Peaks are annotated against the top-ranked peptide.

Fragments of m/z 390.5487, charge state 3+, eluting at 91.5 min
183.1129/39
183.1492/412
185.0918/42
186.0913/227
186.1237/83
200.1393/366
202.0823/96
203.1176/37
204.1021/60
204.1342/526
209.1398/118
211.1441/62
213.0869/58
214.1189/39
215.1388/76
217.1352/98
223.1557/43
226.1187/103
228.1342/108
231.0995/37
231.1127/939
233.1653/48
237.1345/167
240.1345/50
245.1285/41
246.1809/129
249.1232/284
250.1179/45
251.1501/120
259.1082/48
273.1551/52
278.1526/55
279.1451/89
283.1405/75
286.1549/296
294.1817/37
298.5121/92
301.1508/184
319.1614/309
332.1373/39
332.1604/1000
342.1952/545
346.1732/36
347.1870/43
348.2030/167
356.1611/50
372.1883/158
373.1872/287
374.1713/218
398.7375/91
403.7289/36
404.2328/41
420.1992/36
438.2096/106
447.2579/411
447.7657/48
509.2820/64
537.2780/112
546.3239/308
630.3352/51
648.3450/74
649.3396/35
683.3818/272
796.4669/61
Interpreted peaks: 246.1809 = y2, 447.2579 = y4, 546.3239 = y5, 683.3818 = y6, 342.1952 = y6^2+, 796.4669 = y7, 398.7375 = y7^2+, 298.5121 = y8^3+, 374.1713 = b3, 259.1082 = b2-H2O, 356.1611 = b3-H2O, 249.1232 = a2, 346.1732 = a3, 283.1405 = VSN-H2O internal, 301.1508 = VSN internal, 348.2030 = PIH internal, 438.2096 = HVSN internal, 648.3450 = PIHVSN internal
Call: EFPIHVSNVK
Estimated probability: 0.99
Lower-ranked matches: none
PTMs: none | Chemical formula: C54H84N14O15 | Explained intensity: 32% | Bonds covered: 6 of 9 | Observed mass: 1168.624 Da

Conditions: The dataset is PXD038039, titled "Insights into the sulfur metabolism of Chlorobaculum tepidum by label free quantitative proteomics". Sample from Chlorobaculum tepidum TLS. The sample: material: whole cell lysate; time: 40 hours post incubation. Protein digestion was performed with trypsin. Peptides were fragmented with HCD.